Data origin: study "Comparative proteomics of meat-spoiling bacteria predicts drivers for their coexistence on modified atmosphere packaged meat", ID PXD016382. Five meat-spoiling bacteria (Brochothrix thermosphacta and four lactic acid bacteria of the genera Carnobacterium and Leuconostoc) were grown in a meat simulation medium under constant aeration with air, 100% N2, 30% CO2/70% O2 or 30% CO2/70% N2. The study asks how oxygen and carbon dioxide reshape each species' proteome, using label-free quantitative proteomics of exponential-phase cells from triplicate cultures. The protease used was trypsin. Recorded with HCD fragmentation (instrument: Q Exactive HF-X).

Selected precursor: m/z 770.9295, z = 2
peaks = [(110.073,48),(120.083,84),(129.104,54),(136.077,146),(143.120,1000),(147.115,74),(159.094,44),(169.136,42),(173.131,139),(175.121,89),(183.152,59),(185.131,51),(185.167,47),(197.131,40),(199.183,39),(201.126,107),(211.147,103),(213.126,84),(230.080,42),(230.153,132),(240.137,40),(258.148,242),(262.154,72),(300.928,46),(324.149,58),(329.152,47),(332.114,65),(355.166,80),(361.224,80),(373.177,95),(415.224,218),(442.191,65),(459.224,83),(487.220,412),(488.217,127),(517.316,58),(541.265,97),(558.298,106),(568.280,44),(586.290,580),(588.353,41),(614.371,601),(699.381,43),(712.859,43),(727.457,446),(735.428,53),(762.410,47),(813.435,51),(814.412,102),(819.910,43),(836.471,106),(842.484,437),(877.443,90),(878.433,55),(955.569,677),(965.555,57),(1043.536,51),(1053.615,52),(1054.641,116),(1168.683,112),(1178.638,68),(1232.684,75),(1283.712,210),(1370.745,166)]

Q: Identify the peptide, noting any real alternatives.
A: [Carbamidomethyl]-ISDNVIDLPGVVSR, 0.85 / another sequence or form, 0.15

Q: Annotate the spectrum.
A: a1 (143.120), y1 (175.121), internal LP-CO (183.152), internal LP (211.147), internal DN (230.080), a2 (230.153), b2-H2O (240.137), b2 (258.148), y2 (262.154), internal DNV (329.152), b3-H2O (355.166), y3 (361.224), b3 (373.177), a4 (459.224), b4 (487.220), y5 (517.316), a5 (558.298), b5-H2O (568.280), b5 (586.290), y6 (614.371), b6 (699.381), y7 (727.457), precursor-NH3++ (762.410), b7 (814.412), y8 (842.484), y9 (955.569), y10 (1054.641), y11 (1168.683), y12 (1283.712), y13 (1370.745)